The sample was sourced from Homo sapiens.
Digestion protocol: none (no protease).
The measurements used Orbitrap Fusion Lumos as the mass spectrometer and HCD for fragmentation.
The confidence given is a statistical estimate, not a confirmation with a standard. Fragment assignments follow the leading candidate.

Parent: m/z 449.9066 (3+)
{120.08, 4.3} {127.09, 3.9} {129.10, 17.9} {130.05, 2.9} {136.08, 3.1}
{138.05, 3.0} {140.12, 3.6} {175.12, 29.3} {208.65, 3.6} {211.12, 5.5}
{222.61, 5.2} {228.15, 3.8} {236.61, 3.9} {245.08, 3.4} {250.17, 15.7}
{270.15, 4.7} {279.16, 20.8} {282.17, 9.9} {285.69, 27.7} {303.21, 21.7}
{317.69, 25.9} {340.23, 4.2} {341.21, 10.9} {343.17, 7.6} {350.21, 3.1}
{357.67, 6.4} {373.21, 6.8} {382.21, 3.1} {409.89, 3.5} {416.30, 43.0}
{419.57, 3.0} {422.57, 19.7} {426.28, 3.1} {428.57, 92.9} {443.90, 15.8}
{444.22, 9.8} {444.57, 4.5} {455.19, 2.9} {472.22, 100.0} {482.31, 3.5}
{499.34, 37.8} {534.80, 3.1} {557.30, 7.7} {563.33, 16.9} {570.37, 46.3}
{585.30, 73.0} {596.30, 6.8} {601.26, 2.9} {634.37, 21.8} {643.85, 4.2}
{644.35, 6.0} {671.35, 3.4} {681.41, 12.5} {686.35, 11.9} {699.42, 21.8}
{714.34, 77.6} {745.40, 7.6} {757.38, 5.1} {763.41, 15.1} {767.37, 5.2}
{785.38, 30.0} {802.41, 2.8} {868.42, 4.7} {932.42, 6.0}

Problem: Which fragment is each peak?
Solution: 472.22 = b(4); 428.57 = p-CH4SO+++; 714.34 = b(6); 585.30 = b(5); 570.37 = y(5)-CH4SO; 416.30 = y(3); 499.34 = y(4)-CH4SO; 785.38 = b(7); 175.12 = y(1); 285.69 = y(5)-CH4SO++; 317.69 = y(5)++; 634.37 = y(5); 699.42 = y(6)-CH4SO; 303.21 = y(2); 563.33 = y(4); 443.90 = p-H2O+++; 250.17 = y(4)-CH4SO++; 763.41 = y(6); 686.35 = a(6); 282.17 = y(4)++; 444.22 = a(4); 557.30 = a(5); 343.17 = b(3); 745.40 = y(6)-H2O; 373.21 = y(6)-H2O++; 357.67 = b(6)++; 932.42 = b(8); 211.12 = b(2)-NH3; 767.37 = b(7)-H2O; 757.38 = a(7); 868.42 = b(8)-CH4SO; 236.61 = b(4)++; 228.15 = b(2); 208.65 = y(3)++; 245.08 = internal DE; 350.21 = y(6)-CH4SO++; 382.21 = y(6)++; 455.19 = b(4)-NH3

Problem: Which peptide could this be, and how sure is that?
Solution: ARDEIEAM[+15.9949]IKR, confident

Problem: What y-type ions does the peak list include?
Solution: y1, y2, y3, y4, y5 and y6.

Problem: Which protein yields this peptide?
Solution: Protein mono-ADP-ribosyltransferase PARP14 (PARP14, Q460N5), residues 1507 to 1517.